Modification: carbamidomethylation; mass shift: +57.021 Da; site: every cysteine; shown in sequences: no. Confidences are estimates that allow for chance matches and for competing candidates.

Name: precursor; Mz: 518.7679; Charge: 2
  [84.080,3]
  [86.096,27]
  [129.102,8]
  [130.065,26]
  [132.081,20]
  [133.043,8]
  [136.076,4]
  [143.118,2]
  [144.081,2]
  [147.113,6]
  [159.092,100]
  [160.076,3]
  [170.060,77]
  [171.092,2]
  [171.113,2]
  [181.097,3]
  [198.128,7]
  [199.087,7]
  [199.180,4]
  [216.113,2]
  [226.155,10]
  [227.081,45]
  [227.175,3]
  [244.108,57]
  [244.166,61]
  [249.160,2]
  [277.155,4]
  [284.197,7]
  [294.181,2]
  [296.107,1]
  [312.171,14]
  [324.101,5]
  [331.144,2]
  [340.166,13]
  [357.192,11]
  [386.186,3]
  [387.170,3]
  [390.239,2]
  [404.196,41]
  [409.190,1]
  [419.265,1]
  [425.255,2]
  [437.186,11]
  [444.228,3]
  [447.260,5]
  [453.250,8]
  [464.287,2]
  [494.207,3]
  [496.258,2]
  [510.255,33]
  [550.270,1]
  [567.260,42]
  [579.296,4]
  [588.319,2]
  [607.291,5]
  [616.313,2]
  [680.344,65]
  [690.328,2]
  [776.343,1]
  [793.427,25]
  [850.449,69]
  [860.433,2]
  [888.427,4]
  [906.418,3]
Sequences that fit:
- WGILYCPK (almost certain, 99%)
Modified residues: only the fixed ones | Chemical formula: C50H73N11O11S | Bond coverage: 7 of 7 | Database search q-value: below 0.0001
Marked peaks:
mz,ion
147.11,y1
244.17,y2
404.20,y3
567.26,y4
680.34,y5
793.43,y6
850.45,y7
244.11,b2
357.19,b3
129.10,y1-H2O
226.16,y2-H2O
386.19,y3-H2O
387.17,y3-NH3
216.11,a2
510.26,precursor-NH3++
143.12,int GI-CO
171.11,int GI
199.18,int IL-CO
227.18,int IL
249.16,int LY-CO
277.16,int LY
284.20,int GIL
296.11,int YC-CO
324.10,int YC
390.24,int ILY
437.19,int LYC
447.26,int GILY
550.27,int ILYC
84.08,imm(K-NH3)
86.10,imm(L/I)
133.04,imm(C(cam))
136.08,imm(Y)
159.09,imm(W)

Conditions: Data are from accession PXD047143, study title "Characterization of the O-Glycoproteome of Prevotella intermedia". The sample comes from Prevotella intermedia ATCC 25611 = DSM 20706. The sample: strain: ATCC 25611. Digestion of the proteins employed trypsin. These spectra were measured on Orbitrap Fusion Lumos.